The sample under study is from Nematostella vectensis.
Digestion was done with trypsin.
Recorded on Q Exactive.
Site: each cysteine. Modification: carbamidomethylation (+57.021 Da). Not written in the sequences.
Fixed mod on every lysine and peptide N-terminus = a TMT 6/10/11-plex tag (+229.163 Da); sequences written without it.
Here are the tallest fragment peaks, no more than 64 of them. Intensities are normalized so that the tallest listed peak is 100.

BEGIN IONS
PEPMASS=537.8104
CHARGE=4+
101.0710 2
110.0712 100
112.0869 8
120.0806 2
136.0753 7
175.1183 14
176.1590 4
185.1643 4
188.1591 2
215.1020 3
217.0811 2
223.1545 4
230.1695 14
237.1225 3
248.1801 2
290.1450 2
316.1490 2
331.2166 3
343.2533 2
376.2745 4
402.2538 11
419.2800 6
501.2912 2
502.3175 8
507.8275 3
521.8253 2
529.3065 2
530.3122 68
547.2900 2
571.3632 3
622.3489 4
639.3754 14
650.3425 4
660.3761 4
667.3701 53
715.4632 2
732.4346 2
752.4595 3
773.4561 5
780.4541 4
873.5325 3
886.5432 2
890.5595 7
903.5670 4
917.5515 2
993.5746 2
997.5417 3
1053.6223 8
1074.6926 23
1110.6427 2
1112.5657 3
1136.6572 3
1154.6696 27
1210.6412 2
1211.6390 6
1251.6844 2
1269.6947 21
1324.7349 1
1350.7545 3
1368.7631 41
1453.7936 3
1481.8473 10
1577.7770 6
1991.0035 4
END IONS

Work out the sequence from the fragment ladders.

Neutral precursor mass: 2147.212 Da, from m/z 537.8104 at charge 4+.

y series, read from the C-terminus, starting from water plus a proton (19.018):
y1 175.1183: +156.1005 = R
y(n) 890.5595: +715.4412 = residues left unassigned
y(n) 1053.6223: +163.0628 = Y
y(n) 1154.6696: +101.0473 = T
y(n) 1269.6947: +115.0251 = D
y(n) 1368.7631: +99.0684 = V
y(n) 1481.8473: +113.0842 = L/I
MH+ exceeds the last y ion by 666.37, corresponding to residues left unassigned

b ions: N-terminus first, starting mass one proton (1.007):
b1 331.2166: +330.2093 = T with the terminal +229.16
b2 402.2538: +71.0372 = A
b3 530.3122: +128.0584 = Q
b4 667.3701: +137.0579 = H
b5 780.4541: +113.0840 = L/I

Combined: TAQHLVDTY{715.4412}R. These steps give only the mass of each gap. Any L could be I.

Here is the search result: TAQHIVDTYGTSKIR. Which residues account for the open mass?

Gap 715.4412 -> GTSK(tmt)I (715.443)
Total: 2147.210 Da calculated, 2147.212 Da from the precursor.

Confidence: firm, 99%
Annotated peaks: {"175.12": "y(1) +R", "890.56": "y(6)", "1053.62": "y(7) +Y", "1154.67": "y(8) +T", "1269.69": "y(9) +D", "1368.76": "y(10) +V", "1481.85": "y(11) +I", "331.22": "b(1) +T", "402.25": "b(2) +A", "530.31": "b(3) +Q", "667.37": "b(4) +H", "780.45": "b(5) +I", "715.46": "y(4)-NH3", "873.53": "y(6)-NH3", "1136.66": "y(8)-H2O", "1251.68": "y(9)-H2O", "1350.75": "y(10)-H2O", "650.34": "b(4)-NH3", "502.32": "a(3)", "639.38": "a(4)", "752.46": "a(5)", "215.10": "int(VD)", "217.08": "int(DT)", "316.15": "int(VDT)", "101.07": "immonium Q", "110.07": "immonium H", "112.09": "immonium R-NH3", "136.08": "immonium Y", "230.17": "cleaved tag"}